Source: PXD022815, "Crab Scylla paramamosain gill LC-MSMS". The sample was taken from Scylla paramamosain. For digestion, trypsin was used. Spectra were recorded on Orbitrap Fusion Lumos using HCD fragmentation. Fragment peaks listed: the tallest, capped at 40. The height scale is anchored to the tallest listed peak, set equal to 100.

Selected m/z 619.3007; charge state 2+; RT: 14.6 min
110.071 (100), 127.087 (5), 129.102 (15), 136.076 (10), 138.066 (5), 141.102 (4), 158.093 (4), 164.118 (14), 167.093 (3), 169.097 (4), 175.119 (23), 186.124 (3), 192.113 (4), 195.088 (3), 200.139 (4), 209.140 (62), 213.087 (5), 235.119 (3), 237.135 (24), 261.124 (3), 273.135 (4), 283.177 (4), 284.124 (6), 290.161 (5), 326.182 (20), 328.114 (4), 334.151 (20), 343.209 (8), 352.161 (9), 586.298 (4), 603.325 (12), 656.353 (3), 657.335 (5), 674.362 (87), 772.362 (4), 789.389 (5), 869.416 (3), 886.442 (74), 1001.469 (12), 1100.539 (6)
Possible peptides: {"HVDPDAPYPAR": "secure"}
Modifications: none; Monoisotopic mass: 1236.5887 Da; Intensity explained: 87%; Backbone bonds with an ion: 8 of 10; Measured neutral mass: 1236.587 Da; Residues the ladder does not order: P7-Y8, P9-A10
Marked peaks: immonium H 110.071; immonium Y 136.076; AP-CO internal 141.102; y1-NH3 158.093; AP internal 169.097; y1 175.119; a2 209.140; DP internal 213.087; b2 237.135; PY internal 261.124; PDA internal 284.124; y3-NH3 326.182; DPD internal 328.114; b3-H2O 334.151; y3 343.209; b3 352.161; y5-NH3 586.298; y5 603.325; y6-NH3 657.335; y6 674.362; y7-NH3 772.362; y7 789.389; y8-NH3 869.416; y8 886.442; y9 1001.469; y10 1100.539